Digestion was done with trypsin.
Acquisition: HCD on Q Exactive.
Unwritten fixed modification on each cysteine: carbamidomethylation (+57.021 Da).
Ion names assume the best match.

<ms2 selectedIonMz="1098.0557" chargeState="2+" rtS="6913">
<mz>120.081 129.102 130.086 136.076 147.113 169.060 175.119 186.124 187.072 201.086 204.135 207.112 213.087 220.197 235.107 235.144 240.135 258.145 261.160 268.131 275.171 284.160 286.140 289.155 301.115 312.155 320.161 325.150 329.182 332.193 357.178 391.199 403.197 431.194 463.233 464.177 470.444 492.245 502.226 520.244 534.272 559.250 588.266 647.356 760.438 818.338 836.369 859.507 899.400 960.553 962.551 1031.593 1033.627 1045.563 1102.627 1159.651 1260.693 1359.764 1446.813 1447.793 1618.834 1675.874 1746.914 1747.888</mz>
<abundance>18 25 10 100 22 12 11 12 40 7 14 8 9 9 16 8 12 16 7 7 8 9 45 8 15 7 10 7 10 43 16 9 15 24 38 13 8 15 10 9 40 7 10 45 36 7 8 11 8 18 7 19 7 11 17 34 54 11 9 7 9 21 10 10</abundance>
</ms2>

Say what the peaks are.
147.113: y1 +K; 204.135: y2 +G; 275.171: y3 +A; 332.193: y4 +G; 463.233: y5 +M; 534.272: y6 +A; 647.356: y7 +L; 760.438: y8 +I; 859.507: y9 +V; 960.553: y10 +T; 1031.593: y11 +A; 1102.627: y12 +A; 1159.651: y13 +G; 1260.693: y14 +T; 1359.764: y15 +V; 1446.813: y16 +S; 1618.834: y18 +GD; 1675.874: y19 +G; 1746.914: y20 +A; 187.072: b2 +EG; 286.140: b3 +V; 520.244: b5 +YA; 129.102: y1-H2O; 130.086: y1-NH3; 186.124: y2-H2O; 169.060: b2-H2O; 268.131: b3-H2O; 431.194: b4-H2O; 502.226: b5-H2O; 559.250: b6-H2O; 818.338: b9-H2O; 258.145: a3; 492.245: a5; 207.112: int YA-CO; 235.107: int YA; 301.115: int AGGD; 320.161: int GVY; 329.182: int VTGA; 391.199: int GVYA; 136.076: immonium Y

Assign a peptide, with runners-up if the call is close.
- EGVYAGGDSVTGAATVILAMGAGK	99%